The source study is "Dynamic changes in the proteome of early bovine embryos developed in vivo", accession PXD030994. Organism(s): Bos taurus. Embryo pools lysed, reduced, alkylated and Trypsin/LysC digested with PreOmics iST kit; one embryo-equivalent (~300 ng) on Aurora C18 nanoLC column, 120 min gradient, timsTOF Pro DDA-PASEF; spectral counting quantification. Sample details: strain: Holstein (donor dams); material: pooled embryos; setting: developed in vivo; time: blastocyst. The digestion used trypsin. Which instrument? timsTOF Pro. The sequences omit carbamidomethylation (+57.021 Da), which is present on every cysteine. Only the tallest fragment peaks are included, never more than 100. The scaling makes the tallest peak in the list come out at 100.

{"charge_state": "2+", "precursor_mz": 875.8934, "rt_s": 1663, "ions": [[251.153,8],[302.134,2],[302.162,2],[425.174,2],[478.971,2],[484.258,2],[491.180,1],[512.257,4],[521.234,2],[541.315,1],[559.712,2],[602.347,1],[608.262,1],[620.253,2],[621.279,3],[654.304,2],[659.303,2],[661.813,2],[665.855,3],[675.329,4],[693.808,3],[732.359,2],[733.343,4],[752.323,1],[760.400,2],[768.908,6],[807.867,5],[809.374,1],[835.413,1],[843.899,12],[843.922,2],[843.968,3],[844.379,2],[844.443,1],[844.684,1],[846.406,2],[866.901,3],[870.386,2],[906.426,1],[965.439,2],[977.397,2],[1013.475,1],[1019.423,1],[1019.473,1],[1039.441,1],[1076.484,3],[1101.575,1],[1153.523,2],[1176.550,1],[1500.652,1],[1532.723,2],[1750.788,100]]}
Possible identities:
#1 HLNFYGSSLSHM[+15.9949]DAR, probability 0.90
Modified residues: oxidation on M12
Elemental formula: C75H111N23O24S
Theoretical neutral mass: 1749.7893 Da
Precursor mass error: -9.7 ppm
Share of listed intensity explained: 14%
Protein's organism: Bos taurus
Neutral mass: 1749.772 Da
Peak annotations: 1019.473 -> y9 | 1076.484 -> y10 | 693.808 -> y12++ | 1500.652 -> y13 | 251.153 -> b2 | 512.257 -> b4 | 675.329 -> b5 | 732.359 -> b6 | 906.426 -> b8 | 661.813 -> y12-CH4SO++ | 866.901 -> precursor-H2O++